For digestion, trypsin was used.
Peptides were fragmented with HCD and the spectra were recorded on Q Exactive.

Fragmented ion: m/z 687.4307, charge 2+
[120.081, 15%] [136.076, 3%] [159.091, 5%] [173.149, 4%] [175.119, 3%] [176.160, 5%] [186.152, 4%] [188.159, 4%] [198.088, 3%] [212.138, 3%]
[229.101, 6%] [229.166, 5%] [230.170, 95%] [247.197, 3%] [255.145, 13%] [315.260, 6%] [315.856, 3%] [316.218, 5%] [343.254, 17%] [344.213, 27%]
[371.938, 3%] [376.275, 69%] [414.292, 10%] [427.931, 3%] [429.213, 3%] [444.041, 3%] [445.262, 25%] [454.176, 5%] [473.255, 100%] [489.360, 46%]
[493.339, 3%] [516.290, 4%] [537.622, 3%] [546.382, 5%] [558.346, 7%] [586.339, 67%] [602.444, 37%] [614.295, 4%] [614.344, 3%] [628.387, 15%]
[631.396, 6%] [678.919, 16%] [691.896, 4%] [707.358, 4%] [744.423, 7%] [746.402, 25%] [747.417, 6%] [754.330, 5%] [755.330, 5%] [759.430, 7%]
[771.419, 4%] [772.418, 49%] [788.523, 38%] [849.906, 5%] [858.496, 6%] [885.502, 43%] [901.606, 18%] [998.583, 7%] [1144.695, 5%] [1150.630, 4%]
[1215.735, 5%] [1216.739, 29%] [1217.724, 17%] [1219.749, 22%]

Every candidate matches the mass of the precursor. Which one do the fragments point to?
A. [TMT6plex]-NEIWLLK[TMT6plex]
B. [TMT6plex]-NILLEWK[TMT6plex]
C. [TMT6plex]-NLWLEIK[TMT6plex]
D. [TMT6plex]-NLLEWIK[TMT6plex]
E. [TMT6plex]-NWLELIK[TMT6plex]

Choice A ([TMT6plex]-NEIWLLK[TMT6plex]).

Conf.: 99%
Peaks accounted for: 473.255 -> b(2) | 230.170 -> whole tag | 376.275 -> y(1) | 586.339 -> b(3) | 772.418 -> b(4) | 489.360 -> y(2) | 885.502 -> b(5) | 788.523 -> y(4) | 602.444 -> y(3) | 344.213 -> b(1) | 445.262 -> a(2) | 901.606 -> y(5) | 678.919 -> p-17(2+) | 558.346 -> a(3) | 998.583 -> b(6) | 744.423 -> a(4) | 316.218 -> a(1) | 159.091 -> imm(W) | 429.213 -> int. EIW